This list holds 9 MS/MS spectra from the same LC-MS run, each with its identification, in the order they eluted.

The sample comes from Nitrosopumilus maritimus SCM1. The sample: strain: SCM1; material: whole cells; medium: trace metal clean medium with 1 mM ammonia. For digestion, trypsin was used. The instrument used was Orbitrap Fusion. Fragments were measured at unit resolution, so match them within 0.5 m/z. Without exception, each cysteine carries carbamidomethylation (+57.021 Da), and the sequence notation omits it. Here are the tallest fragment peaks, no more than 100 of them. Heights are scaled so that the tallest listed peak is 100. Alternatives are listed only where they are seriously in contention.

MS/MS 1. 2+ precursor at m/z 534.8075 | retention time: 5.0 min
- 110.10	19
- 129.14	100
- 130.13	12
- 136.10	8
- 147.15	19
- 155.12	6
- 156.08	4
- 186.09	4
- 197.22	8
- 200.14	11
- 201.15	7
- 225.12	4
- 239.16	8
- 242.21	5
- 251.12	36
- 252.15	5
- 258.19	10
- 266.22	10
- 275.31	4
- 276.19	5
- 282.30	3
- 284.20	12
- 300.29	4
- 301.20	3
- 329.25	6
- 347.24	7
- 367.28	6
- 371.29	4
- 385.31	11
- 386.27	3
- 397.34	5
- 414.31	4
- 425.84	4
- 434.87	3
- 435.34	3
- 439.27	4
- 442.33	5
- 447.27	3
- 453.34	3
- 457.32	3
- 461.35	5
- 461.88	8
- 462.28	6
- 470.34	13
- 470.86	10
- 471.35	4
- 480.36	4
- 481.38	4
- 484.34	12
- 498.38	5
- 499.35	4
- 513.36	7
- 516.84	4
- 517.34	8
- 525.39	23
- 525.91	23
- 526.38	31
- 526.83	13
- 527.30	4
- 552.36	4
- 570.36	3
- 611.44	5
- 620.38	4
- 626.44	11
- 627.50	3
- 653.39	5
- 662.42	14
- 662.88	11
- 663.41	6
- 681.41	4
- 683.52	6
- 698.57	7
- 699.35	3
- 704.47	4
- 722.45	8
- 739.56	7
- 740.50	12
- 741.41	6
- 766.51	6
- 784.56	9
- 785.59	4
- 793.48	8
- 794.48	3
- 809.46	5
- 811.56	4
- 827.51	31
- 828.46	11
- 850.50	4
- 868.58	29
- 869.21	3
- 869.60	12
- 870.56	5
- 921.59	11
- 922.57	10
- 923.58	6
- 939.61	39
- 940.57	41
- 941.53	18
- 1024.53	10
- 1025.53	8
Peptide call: KIETIHAEK
Certainty: very high
Close rivals: none found
Protein: Mg2 transporter protein CorA family protein (Nmar_0303, A9A415) | Location: 24-32
Marked peaks: y1-H2O = 129.14, y8 = 940.57, y7 = 827.51, precursor-H2O++ = 525.91, immonium H = 110.10, y1 = 147.15, y8 iso1 = 941.53, y4 = 484.34, y7 iso1 = 828.46, y8++ = 470.86, y2-H2O = 258.19, b8++ or y8-H2O++ = 461.88, b7 = 793.48, b6 = 722.45, y3 = 347.24, y6 = 698.57, y3-H2O = 329.25, b2 = 242.21, y2 = 276.19, y7-H2O = 809.46, b3 = 371.29, b6-H2O = 704.47, y6-NH3 = 681.41, b2-NH3 = 225.12, b7 iso1 = 794.48

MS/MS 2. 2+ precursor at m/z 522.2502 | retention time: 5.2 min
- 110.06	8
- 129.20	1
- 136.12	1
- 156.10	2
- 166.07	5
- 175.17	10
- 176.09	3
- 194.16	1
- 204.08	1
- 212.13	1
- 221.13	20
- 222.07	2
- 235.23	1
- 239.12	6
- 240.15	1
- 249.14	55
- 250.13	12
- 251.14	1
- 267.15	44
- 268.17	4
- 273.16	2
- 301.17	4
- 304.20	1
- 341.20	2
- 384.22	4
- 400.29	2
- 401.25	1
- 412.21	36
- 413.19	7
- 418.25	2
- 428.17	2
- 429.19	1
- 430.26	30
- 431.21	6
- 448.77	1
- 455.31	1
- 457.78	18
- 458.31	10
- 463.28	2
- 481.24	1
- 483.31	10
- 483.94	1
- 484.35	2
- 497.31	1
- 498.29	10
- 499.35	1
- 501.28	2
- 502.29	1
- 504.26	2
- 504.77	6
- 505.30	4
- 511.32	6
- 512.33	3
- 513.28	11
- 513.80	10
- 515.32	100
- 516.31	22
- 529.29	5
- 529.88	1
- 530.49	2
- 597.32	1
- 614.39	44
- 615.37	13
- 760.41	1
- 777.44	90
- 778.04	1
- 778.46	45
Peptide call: EHYVPNER
Certainty: very high
Close rivals: none found
Protein: Uncharacterized protein (Nmar_1328, A9A2I5) | Location: 305-312
Marked peaks: y4 = 515.32, y6 = 777.44, b2-H2O = 249.14, b2 = 267.15, y5 = 614.39, b3-H2O = 412.21, b3 = 430.26, y4 iso1 = 516.31, y7++ = 457.78, y5 iso1 = 615.37, precursor-H2O++ = 513.28, y4-NH3 = 498.29, y1 = 175.17, immonium H = 110.06, b4-H2O = 511.32, a2 = 239.12, b3 iso1 = 431.21, b4 = 529.29, b4-H2O iso1 = 512.33, y3 = 418.25, y4-NH3 iso1 = 499.35

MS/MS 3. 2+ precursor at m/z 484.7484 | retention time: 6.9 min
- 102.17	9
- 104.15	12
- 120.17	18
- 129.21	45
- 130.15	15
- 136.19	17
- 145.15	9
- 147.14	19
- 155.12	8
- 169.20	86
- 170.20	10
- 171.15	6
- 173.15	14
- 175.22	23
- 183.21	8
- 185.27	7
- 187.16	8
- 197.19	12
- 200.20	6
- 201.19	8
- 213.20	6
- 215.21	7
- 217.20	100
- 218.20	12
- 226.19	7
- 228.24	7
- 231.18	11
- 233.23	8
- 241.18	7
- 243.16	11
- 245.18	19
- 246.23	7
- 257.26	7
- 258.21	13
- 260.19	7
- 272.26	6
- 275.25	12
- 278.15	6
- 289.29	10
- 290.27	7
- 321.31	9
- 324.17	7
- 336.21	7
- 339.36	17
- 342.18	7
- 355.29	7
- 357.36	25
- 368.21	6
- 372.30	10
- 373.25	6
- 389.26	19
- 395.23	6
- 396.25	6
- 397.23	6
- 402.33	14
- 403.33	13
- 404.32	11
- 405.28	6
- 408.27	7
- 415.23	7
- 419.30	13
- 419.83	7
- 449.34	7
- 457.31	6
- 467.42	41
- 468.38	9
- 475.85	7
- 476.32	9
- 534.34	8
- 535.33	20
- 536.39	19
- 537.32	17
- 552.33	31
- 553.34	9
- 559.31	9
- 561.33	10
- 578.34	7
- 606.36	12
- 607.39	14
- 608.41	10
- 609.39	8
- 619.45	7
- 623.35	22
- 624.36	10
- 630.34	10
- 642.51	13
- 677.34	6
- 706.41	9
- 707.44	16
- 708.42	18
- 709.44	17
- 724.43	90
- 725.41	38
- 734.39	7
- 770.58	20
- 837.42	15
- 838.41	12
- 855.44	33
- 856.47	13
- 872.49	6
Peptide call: IMTAYNQK
Certainty: very high
Close rivals: none found
Protein: NACHT domain-containing protein (Nmar_1472, A9A4R4) | Location: 121-128
Marked peaks: a2 = 217.20, y6 = 724.43, y1-H2O = 129.21, y6 iso1 = 725.41, y7 = 855.44, y4 = 552.33, y5 = 623.35, y4-NH3 = 535.33, b2 = 245.18, y3 = 389.26, y1 = 147.14, immonium Y = 136.19, y7-H2O = 837.42, y7 iso1 = 856.47, y2-NH3 = 258.21, y5-NH3 = 606.36, y2 = 275.25, immonium M = 104.15, y5 iso1 = 624.36, y4 iso1 = 553.34, y6-H2O = 706.41, y4-H2O = 534.34, y2-H2O = 257.26, precursor-H2O++ = 475.85, b6-NH3 = 677.34

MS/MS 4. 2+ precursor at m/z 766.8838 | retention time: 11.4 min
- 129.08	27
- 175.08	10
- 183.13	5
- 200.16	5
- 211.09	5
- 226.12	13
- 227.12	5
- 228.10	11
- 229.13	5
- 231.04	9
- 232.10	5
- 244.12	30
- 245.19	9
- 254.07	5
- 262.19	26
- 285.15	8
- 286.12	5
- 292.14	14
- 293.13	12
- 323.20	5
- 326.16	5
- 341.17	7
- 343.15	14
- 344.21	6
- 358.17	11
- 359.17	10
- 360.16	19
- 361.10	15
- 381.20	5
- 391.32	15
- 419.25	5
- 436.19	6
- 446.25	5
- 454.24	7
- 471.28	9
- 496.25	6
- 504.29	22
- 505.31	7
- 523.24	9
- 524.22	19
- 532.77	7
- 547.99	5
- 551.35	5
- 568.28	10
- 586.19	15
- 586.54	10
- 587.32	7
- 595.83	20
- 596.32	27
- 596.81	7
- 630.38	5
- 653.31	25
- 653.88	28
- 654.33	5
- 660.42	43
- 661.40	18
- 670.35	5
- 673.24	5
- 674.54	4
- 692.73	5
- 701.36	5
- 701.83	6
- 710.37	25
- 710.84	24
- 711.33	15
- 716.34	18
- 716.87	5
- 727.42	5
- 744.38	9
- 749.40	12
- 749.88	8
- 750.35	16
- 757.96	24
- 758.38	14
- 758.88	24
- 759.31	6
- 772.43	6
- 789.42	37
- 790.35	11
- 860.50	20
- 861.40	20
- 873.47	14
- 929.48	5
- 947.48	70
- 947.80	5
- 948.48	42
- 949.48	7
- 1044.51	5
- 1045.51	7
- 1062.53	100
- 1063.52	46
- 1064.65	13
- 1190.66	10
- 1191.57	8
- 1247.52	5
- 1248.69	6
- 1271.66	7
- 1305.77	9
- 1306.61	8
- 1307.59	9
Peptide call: LNDKDSAEGVIESR
Certainty: very high
Close rivals: none found
Protein: Lysine biosynthesis enzyme LysX (Nmar_1295, A9A1L2) | Location: 142-155
Marked peaks: y10 = 1062.53, y9 = 947.48, y10 iso1 = 1063.52, y6 = 660.42, y7 = 789.42, y2-H2O = 244.12, y2 = 262.19, y13++ = 710.37, y12++ = 653.31, precursor-H2O++ = 757.96, y4 = 504.29, y11++ = 595.83, y8 = 860.50, a7 = 716.34, y6 iso1 = 661.40, b5 = 586.19, y3 = 391.32, b8 = 873.47, b3 = 343.15, b2 = 228.10, y7 iso1 = 790.35, b5-H2O = 568.28, y1 = 175.08, y11 = 1190.66, b7 = 744.38, y12 = 1305.77, b4 = 471.28, y12 iso1 = 1306.61, y11 iso1 = 1191.57, y10-NH3 = 1045.51, y4 iso1 = 505.31, b12 = 1271.66, b4-NH3 = 454.24, y7-NH3 = 772.43, y10-H2O = 1044.51, a2 = 200.16, b7-NH3 = 727.42, b2-NH3 = 211.09, b3-NH3 = 326.16, b6 = 673.24, y9-H2O = 929.48

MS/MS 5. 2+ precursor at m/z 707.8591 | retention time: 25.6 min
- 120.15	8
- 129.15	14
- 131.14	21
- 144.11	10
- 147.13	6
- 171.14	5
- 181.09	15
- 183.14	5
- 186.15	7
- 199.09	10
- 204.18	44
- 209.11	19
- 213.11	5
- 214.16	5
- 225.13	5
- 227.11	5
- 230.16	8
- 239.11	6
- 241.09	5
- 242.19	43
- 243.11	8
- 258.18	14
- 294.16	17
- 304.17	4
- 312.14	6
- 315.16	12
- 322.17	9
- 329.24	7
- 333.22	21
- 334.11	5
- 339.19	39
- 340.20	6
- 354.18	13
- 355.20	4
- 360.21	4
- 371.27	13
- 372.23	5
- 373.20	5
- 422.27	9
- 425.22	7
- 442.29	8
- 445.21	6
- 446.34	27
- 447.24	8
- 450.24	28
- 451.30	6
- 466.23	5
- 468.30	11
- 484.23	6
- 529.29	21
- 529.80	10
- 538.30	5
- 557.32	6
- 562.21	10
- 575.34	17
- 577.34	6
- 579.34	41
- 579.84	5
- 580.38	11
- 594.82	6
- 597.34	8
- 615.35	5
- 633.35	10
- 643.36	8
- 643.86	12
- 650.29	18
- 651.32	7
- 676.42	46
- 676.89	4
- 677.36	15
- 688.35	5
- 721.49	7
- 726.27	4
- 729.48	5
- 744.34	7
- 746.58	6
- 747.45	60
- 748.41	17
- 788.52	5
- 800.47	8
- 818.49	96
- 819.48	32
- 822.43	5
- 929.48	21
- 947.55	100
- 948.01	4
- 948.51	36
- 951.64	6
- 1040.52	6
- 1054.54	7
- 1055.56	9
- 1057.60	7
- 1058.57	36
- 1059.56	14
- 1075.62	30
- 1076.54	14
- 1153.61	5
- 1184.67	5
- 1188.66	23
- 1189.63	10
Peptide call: EPLQEAATELEGK
Certainty: very high
Close rivals: none found
Protein: Short-chain dehydrogenase/reductase SDR (Nmar_1043, A9A3K7) | Location: 41-53
Marked peaks: y9 = 947.55, y8 = 818.49, y7 = 747.45, y6 = 676.42, y2 = 204.18, b5-H2O = 579.34, y10-NH3 = 1058.57, y8 iso1 = 819.48, y10 = 1075.62, b4-H2O = 450.24, y4 = 446.34, y11 = 1188.66, y9-H2O = 929.48, y3 = 333.22, b2-H2O = 209.11, b6-H2O = 650.29, y5 = 575.34, y7 iso1 = 748.41, y10-NH3 iso1 = 1059.56, y1-H2O = 129.15, y10 iso1 = 1076.54, y3-H2O = 315.16, b4 = 468.30, y11 iso1 = 1189.63, a2 = 199.09, b3-H2O = 322.17, y12++ = 643.36, y8-H2O = 800.47, b5 = 597.34, y4 iso1 = 447.24, y10-H2O = 1057.60, y2-H2O = 186.15, b7-H2O = 721.49, b3 = 340.20, y5-H2O = 557.32, y11++ = 594.82, y1 = 147.13, y7-H2O = 729.48, b8-H2O = 822.43, b2 = 227.11, y10++ = 538.30

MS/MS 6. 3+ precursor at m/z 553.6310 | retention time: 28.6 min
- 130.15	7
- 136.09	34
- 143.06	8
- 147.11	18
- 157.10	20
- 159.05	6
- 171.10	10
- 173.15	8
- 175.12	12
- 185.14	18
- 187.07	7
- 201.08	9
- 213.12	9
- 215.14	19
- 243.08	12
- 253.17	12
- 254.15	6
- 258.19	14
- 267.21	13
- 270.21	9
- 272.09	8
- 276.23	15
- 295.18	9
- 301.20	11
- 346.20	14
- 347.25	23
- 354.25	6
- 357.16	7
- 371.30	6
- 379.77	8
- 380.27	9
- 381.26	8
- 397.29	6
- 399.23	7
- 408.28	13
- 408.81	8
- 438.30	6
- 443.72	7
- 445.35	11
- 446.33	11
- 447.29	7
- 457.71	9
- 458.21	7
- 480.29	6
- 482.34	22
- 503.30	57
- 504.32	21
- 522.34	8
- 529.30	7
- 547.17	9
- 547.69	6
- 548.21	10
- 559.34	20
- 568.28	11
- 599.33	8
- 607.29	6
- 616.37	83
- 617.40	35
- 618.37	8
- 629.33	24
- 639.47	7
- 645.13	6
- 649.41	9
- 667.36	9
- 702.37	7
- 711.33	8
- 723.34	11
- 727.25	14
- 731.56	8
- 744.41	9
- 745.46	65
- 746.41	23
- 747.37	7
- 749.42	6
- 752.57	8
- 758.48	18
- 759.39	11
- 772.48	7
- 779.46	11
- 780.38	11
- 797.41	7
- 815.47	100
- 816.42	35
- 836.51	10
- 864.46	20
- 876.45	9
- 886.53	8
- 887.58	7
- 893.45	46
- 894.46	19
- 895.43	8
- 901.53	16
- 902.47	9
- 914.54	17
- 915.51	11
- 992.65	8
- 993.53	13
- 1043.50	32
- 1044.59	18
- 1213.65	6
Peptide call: LRPDFEGVELGVAEK
Certainty: very high
Close rivals: none found
Protein: DNA ligase (lig, A9A3K1) | Location: 49-63
Marked peaks: b7 = 815.47, y6 = 616.37, y7 = 745.46, y5 = 503.30, y6 iso1 = 617.40, b7 iso1 = 816.42, b2++ = 136.09, b9 = 1043.50, b5 = 629.33, y7 iso1 = 746.41, y3 = 347.25, b4 = 482.34, y5 iso1 = 504.32, y1 = 147.11, b9 iso1 = 1044.59, b6 = 758.48, b8 = 914.54, y9 = 901.53, y2 = 276.23, y2-H2O = 258.19, b7++ = 408.28, b2-NH3 = 253.17, y4 = 446.33, b8 iso1 = 915.51, b6 iso1 = 759.39, b8++ = 457.71, y9 iso1 = 902.47, b2 = 270.21, y6-NH3 = 599.33, b9++ = 522.34, b6++ = 379.77, y1-NH3 = 130.15, b7-H2O = 797.41, b7-H2O++ = 399.23, b11++ = 607.29, precursor-H2O+++ = 547.69, b11 = 1213.65

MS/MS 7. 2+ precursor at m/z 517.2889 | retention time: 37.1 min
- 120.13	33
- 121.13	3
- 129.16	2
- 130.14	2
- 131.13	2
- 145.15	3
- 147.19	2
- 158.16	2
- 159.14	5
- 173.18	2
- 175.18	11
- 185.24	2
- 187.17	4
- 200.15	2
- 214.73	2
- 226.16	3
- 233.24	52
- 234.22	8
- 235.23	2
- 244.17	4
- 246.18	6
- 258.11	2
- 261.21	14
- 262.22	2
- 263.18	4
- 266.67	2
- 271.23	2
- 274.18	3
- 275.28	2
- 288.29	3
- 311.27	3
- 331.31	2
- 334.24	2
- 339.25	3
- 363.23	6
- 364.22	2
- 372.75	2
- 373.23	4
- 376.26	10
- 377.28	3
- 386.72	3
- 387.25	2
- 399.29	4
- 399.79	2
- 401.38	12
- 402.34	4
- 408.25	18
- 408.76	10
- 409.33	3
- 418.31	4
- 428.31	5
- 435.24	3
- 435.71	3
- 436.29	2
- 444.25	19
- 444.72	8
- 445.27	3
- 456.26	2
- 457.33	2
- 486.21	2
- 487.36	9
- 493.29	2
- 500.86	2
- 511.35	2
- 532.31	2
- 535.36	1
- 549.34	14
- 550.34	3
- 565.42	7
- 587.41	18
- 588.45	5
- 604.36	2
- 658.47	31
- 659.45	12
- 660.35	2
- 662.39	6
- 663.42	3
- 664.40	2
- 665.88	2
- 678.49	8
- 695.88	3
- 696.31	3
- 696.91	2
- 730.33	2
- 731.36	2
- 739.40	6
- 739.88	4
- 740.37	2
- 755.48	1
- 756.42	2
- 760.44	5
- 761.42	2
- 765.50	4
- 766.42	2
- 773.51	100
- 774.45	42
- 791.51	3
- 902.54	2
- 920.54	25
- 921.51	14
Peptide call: LFDAADILR
Certainty: very high
Close rivals: none found
Protein: site-specific DNA-methyltransferase (adenine-specific) (Nmar_0606, A9A373) | Location: 16-24
Marked peaks: y7 = 773.51, a2 = 233.24, y7 iso1 = 774.45, immonium F = 120.13, y6 = 658.47, y8 = 920.54, y5 = 587.41, b2 = 261.21, y8 iso1 = 921.51, y3 = 401.38, y6 iso1 = 659.45, y1 = 175.18, b3 = 376.26, y5 iso1 = 588.45, y3 iso1 = 402.34, y2 = 288.29, b3 iso1 = 377.28, y7-NH3 = 756.42

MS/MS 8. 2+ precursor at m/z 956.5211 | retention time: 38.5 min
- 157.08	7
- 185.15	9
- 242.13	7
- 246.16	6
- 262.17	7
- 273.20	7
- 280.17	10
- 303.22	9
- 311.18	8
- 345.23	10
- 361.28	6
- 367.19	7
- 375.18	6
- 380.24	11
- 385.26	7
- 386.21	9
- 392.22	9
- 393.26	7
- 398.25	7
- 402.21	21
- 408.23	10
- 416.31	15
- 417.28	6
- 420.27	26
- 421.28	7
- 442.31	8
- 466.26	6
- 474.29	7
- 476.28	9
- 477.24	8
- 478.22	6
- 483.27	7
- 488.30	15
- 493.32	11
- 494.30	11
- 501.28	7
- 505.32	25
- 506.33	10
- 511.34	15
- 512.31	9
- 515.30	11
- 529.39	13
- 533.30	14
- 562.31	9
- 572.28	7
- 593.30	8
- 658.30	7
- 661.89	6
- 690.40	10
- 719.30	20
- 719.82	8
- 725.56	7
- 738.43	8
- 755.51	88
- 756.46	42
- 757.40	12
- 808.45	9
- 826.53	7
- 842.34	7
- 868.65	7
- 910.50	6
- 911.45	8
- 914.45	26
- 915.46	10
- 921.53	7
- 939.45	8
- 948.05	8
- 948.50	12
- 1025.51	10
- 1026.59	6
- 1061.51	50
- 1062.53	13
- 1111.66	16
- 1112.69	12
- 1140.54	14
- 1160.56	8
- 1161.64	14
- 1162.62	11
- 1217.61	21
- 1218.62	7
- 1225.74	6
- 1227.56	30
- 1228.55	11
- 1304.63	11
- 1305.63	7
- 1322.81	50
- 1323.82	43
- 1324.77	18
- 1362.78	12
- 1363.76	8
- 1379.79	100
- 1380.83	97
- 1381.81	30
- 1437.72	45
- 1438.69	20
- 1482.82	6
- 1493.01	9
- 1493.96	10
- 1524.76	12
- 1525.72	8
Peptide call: FGGSAIGPNGVSIPEIIQR
Certainty: very high
Close rivals: none found
Protein: Aspartate/glutamate/uridylate kinase (Nmar_0193, A9A1W8) | Location: 9-27
Marked peaks: y13 = 1379.79, y13 iso1 = 1380.83, y6 = 755.51, y12 = 1322.81, y12 iso1 = 1323.82, y6 iso1 = 756.46, b5 = 420.27, a6 = 505.32, b5-H2O = 402.21, y10 = 1111.66, y3 = 416.31, y4-H2O = 511.34, b13-NH3 = 1140.54, b6 = 533.30, y4 = 529.39, y10 iso1 = 1112.69, y13-NH3 = 1362.78, b6-H2O = 515.30, y14 iso1 = 1493.96, y13++ = 690.40, a7 = 562.31, a5 = 392.22, y14 = 1493.01, y2 = 303.22, b11-H2O = 939.45, y6-NH3 = 738.43, y13-NH3 iso1 = 1363.76, y7 = 868.65, b5 iso1 = 421.28, y3-H2O = 398.25, b7-H2O = 572.28, b3 = 262.17, y5 = 658.30, y1-H2O = 157.08, y11 = 1225.74, y12++ = 661.89

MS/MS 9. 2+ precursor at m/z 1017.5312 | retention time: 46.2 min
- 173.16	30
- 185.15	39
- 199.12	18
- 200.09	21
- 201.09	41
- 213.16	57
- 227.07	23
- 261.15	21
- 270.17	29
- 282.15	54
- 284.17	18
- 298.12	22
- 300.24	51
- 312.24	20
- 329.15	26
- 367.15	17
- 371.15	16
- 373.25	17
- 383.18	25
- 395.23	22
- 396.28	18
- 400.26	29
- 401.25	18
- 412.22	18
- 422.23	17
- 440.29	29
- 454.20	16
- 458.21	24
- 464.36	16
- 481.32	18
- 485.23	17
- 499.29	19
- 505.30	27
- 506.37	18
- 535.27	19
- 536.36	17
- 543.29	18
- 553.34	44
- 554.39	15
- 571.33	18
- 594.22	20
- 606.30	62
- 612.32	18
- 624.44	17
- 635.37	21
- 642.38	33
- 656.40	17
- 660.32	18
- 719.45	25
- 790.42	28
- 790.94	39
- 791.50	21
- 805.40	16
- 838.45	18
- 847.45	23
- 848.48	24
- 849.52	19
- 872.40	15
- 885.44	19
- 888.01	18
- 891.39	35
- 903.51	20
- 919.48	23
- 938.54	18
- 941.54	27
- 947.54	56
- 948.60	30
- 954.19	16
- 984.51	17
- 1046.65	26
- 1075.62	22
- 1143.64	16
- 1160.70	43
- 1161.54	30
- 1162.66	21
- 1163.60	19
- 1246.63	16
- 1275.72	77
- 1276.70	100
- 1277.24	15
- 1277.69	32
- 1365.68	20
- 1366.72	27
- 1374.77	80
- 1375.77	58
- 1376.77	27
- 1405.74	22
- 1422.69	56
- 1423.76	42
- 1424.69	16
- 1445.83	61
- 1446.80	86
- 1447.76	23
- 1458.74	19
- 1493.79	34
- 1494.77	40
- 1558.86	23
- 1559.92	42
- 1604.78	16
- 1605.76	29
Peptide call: VISIQAGPNNVHDILDSLE
Certainty: high
Close rivals: none found
Protein: Thiamine biosynthesis ATP pyrophosphatase-like protein (Nmar_0048, A9A539) | Location: 369-387
Marked peaks: b2 = 213.16, y13 = 1422.69, b3-H2O = 282.15, b3 = 300.24, y13 iso1 = 1423.76, a2 = 185.15, y14 = 1493.79, y8 = 941.54, b11-H2O = 1075.62, b4-H2O = 395.23, y2 = 261.15, y12 = 1365.68, b14 = 1458.74, b6 = 612.32, y15-NH3 = 1604.78